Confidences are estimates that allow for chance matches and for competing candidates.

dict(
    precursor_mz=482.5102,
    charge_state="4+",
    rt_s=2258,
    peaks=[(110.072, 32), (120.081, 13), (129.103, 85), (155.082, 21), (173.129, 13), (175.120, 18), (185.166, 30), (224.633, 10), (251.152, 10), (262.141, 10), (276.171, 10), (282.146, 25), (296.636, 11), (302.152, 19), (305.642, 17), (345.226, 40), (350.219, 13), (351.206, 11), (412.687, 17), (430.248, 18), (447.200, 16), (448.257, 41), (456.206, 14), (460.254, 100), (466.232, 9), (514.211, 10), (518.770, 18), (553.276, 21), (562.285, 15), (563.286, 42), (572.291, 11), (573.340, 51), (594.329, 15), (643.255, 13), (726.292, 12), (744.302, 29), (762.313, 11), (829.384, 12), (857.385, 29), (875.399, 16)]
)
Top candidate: VLHFSHTVDSLKPGFKD (high, 90%)
Formula: C89H135N23O25 | Theoretical neutral mass: 1925.9999 Da | Source protein: Serpin B11 (SERPINB11, Q96P15) | Position in protein: 57-73 | Species: Homo sapiens
Fragment assignments:
| m/z | ion |
|---|---|
| 563.286 | y5 |
| 110.072 | immonium H |
| 185.166 | a2 |
| 282.146 | y5++ |
| 553.276 | b10-H2O++ |
| 302.152 | int PGF |
| 518.770 | b9++ |
| 430.248 | int KPGF |
| 562.285 | b10++ |
| 350.219 | b3 |
| 120.081 | immonium F |
| 572.291 | y15+++ |
| 262.141 | y2 |
| 466.232 | y4 |

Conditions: The sample is from Homo sapiens. The peptide ions were fragmented by HCD.